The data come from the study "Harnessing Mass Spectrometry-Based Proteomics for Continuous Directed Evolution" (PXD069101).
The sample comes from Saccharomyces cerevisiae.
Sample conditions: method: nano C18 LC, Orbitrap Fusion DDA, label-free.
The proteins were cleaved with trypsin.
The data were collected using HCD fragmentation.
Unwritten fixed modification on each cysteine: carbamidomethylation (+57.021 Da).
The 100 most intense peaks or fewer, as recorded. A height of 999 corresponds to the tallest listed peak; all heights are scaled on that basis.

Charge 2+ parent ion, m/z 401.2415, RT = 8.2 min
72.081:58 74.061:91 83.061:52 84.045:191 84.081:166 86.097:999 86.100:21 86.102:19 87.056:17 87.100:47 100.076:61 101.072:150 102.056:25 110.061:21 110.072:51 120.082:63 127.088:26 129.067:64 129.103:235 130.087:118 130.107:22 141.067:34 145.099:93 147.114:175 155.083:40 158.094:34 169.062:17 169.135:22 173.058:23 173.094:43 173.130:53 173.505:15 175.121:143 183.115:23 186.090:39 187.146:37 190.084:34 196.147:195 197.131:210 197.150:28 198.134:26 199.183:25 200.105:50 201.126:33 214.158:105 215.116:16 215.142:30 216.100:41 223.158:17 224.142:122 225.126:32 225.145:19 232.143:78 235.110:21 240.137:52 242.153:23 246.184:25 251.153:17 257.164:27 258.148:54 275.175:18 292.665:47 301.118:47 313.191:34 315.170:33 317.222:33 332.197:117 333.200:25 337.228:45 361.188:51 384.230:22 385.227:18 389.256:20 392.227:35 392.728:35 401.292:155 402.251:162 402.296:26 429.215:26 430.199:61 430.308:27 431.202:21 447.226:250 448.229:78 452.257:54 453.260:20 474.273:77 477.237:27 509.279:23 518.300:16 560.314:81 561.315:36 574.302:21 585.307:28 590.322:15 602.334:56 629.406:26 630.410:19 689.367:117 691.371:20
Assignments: {"84.081": "immonium K-NH3", "87.056": "immonium N", "129.103": "y1-H2O", "130.087": "y1-NH3", "130.107": "y1-H2O M+1", "147.114": "y1", "183.115": "b2-NH3", "201.126": "y2-NH3", "240.137": "b3-NH3", "257.164": "b3", "292.665": "b6²⁺", "315.170": "y3-NH3", "332.197": "y3", "333.200": "y3 M+1", "392.227": "precursor-H2O²⁺", "392.728": "precursor-H2O²⁺ M+1", "585.307": "y6-NH3", "602.334": "y6"}
Peptide call: KAGRGNAK
Estimated confidence: 0.70